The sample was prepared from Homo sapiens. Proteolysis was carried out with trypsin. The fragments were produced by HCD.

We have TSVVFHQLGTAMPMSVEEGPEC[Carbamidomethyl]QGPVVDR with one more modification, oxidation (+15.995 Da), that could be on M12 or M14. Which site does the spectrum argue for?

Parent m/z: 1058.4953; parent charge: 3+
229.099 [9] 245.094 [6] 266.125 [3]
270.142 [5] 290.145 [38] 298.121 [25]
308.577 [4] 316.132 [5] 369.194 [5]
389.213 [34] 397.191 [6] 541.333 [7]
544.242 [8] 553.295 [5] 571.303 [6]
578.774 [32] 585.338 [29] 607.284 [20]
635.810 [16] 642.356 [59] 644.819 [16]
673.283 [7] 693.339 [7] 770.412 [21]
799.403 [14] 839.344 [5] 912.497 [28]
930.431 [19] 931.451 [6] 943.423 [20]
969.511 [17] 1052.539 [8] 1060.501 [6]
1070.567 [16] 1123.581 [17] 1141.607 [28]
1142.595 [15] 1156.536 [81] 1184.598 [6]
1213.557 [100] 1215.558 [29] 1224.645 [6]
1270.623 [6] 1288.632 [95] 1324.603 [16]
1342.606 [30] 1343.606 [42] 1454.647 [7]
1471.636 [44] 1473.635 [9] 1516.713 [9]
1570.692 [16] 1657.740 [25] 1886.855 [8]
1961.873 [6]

Ion evidence (b12++ at 644.819, y17++ at 943.423 and b12 at 1288.632) fits M12, not M14. The site is M12: TSVVFHQLGTAM[Oxidation]PMSVEEGPEC[Carbamidomethyl]QGPVVDR.

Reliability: 99%
Peak identities:
y2 290.145
y3 389.213
y5 585.338
y6 642.356
y7 770.412
y8 930.431
y10 1156.536
y10++ 578.774
y11 1213.557
y11++ 607.284
y12 1342.606
y13 1471.636
y14 1570.692
y15 1657.740
y17++ 943.423
b7 799.403
b8 912.497
b9 969.511
b10 1070.567
b11 1141.607
b11++ 571.303
b12 1288.632
b12++ 644.819
b13++ 693.339
b14 1516.713
b25++ 1343.606
y12-H2O 1324.603
b3-H2O 270.142
b10-H2O 1052.539
b11-H2O 1123.581
b12-H2O 1270.623
b12-H2O++ 635.810
internal PM 229.099
internal M[Oxidation]P 245.094
internal HQ 266.125
internal AM[Oxidation]P 316.132
internal PMSVE 544.242
internal PMSVEE 673.283